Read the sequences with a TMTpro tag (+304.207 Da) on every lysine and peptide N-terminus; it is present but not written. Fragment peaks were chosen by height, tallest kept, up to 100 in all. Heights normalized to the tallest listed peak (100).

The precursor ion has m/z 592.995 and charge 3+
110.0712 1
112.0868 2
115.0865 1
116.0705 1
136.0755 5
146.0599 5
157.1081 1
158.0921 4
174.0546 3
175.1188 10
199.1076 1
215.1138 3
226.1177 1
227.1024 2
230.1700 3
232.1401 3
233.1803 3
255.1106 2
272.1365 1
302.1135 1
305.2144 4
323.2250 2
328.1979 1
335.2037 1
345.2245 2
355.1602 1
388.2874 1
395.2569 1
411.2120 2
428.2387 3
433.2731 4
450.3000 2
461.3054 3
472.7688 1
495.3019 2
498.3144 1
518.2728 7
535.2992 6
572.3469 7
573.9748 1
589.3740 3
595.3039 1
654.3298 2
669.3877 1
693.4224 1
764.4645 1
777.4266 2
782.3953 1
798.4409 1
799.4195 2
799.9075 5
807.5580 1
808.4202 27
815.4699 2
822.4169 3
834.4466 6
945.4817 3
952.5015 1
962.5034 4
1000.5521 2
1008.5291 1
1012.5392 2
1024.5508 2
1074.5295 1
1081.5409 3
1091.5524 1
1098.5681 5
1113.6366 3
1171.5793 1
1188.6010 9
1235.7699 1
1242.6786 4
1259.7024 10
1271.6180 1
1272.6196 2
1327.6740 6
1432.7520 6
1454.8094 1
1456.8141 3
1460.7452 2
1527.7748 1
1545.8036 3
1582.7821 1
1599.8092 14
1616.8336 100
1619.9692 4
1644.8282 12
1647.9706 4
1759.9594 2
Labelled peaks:
* 175.1188 = y1+
* 1188.6010 = y10+
* 518.2728 = y4-NH3+
* 572.3469 = b2-NH3+
* 834.4466 = y7+
* 535.2992 = y4+
* 1327.6740 = y11-NH3+
* 1432.7520 = b9+
* 962.5034 = y8+
* 305.2144 = whole tag
* 433.2731 = b1+
* 158.0921 = y1-NH3+
* 1242.6786 = b8+
* 945.4817 = y8-NH3+
* 232.1401 = y2+
* 589.3740 = b2+
* 1113.6366 = b7+
* 215.1138 = y2-NH3+
* 815.4699 = b4+
* 1000.5521 = b6+
* 112.0868 = immonium R-NH3
* 345.2245 = y3+
* 777.4266 = y6+
* 798.4409 = b4-NH3+
* 1074.5295 = y9-NH3+
* 1171.5793 = y10-NH3+
* 335.2037 = b3-NH3++
* 328.1979 = y3-NH3+
* 1091.5524 = y9+
* 355.1602 = internal PEQ
* 157.1081 = y1-H2O+
Sequence: QRPEQGLEW[Trp->Kynurenin]IGR, probability 90%
Modified residues: oxidation to kynurenine on W9; Molecular formula: C71[13C]7H126N22[15N]2O23; Backbone bonds with an ion: 11 of 11; Observed mass: 1775.963 Da; Residues the ladder does not order: none

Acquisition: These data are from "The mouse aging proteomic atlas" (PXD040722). This sample is of Mus musculus origin. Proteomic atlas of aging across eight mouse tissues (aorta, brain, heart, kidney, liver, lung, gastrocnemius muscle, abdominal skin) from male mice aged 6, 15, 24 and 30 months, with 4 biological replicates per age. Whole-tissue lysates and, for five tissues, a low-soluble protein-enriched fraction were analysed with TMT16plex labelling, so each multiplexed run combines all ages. The digesting enzyme was trypsin. What were the spectra measured on? Orbitrap Fusion Lumos.